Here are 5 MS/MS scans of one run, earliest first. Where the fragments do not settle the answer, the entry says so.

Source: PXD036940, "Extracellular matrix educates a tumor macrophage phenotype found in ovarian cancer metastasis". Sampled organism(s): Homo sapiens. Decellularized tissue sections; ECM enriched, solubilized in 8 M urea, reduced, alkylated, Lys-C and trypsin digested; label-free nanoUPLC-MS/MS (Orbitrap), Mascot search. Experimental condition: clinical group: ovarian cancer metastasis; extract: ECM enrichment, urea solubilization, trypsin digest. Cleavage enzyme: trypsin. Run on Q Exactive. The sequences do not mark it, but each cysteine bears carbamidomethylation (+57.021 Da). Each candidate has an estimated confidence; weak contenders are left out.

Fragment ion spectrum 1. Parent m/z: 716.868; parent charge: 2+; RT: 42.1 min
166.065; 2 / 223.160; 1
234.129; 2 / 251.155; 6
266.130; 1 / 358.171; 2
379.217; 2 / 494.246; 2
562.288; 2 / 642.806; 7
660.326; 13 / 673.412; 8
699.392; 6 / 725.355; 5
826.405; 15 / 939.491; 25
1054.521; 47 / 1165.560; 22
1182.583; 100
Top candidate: IHQNITYQVCR isolated at M+1 [90%]
Modifications: only the fixed ones
Theoretical neutral mass: 1430.7089 Da
Neutral mass: 1431.721 Da (M+1 peak)
Peak annotations: 223.160 (a2); 251.155 (b2); 379.217 (b3); 562.288 (y4); 725.355 (y5); 826.405 (y6); 939.491 (y7)

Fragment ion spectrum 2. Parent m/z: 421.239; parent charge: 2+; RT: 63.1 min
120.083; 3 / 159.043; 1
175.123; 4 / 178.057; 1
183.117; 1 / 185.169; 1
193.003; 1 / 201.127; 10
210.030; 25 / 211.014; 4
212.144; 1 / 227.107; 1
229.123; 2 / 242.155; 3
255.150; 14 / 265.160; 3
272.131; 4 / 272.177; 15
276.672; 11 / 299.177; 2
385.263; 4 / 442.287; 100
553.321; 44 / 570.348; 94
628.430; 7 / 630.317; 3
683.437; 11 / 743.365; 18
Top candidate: RDLGQPR [90%]
Modifications: none
Theoretical neutral mass: 840.4566 Da
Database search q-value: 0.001
Neutral mass: 840.463 Da
Peak annotations: 175.123 (y1); 201.127 (int(DL-CO)); 229.123 (int(DL)); 255.150 (y2-NH3); 272.177 (y2); 299.177 (int(LGQ)); 553.321 (y5-NH3); 570.348 (y5)

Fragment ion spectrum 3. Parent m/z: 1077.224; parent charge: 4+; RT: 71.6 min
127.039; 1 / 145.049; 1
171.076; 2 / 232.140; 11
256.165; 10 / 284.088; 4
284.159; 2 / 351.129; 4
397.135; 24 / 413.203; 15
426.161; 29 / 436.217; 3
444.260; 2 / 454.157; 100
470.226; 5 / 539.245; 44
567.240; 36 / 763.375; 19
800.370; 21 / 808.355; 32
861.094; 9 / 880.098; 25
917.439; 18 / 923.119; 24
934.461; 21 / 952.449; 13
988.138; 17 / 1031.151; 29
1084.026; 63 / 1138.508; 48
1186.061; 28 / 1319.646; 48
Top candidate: none found
Neutral mass: 4304.867 Da

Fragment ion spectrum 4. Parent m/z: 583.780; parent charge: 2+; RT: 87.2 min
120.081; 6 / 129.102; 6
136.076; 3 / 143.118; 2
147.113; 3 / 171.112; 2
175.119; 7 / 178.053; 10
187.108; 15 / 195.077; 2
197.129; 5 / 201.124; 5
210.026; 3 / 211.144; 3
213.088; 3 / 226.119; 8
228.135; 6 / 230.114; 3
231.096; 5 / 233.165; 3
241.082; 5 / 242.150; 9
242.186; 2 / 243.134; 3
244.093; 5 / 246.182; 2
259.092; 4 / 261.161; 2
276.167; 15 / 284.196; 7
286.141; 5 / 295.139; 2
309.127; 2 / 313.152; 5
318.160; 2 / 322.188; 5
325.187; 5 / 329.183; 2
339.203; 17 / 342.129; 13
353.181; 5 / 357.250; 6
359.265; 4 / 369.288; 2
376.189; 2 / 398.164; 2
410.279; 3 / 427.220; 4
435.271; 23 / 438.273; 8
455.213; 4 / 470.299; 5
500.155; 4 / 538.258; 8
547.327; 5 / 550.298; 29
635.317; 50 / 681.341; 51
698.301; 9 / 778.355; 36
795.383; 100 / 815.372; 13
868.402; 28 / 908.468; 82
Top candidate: none found
Neutral mass: 1165.545 Da

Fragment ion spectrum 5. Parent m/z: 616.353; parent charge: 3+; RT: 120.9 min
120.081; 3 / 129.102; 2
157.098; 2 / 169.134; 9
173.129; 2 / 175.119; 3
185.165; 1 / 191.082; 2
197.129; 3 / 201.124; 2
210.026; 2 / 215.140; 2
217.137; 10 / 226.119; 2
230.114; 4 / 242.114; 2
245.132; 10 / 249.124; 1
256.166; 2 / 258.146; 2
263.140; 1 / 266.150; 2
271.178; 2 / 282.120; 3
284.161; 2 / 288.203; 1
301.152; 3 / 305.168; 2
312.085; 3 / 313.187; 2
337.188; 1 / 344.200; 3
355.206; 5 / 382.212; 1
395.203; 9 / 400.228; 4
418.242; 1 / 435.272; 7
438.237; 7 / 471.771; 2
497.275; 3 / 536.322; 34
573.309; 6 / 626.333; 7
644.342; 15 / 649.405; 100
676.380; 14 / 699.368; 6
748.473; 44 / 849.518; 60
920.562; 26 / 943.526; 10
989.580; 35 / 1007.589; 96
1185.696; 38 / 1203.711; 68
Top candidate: LMVTGAAPVSATVLTFLR [99%]
Modifications: none
Theoretical neutral mass: 1846.0386 Da
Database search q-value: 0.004
Neutral mass: 1846.037 Da
Peak annotations: 120.081 (immonium F); 169.134 (int(PV-CO)); 173.129 (int(VT-CO)); 175.119 (y1); 197.129 (int(PV)); 201.124 (int(VT)); 215.140 (int(LT)); 217.137 (a2); 230.114 (int(TGA)); 245.132 (b2); 249.124 (int(TF)); 258.146 (int(VTG)); 266.150 (int(PVS-H2O)); 271.178 (y2-NH3); 284.161 (int(PVS)); 288.203 (y2); 301.152 (int(TGAA)); 344.200 (b3); 418.242 (y3-NH3); 435.272 (y3); 536.322 (y4); 573.309 (b6); 626.333 (b7-H2O); 644.342 (b7); 649.405 (y5); 748.473 (y6); 849.518 (y7); 920.562 (y8); 989.580 (y9-H2O); 1007.589 (y9); 1185.696 (y11-H2O); 1203.711 (y11)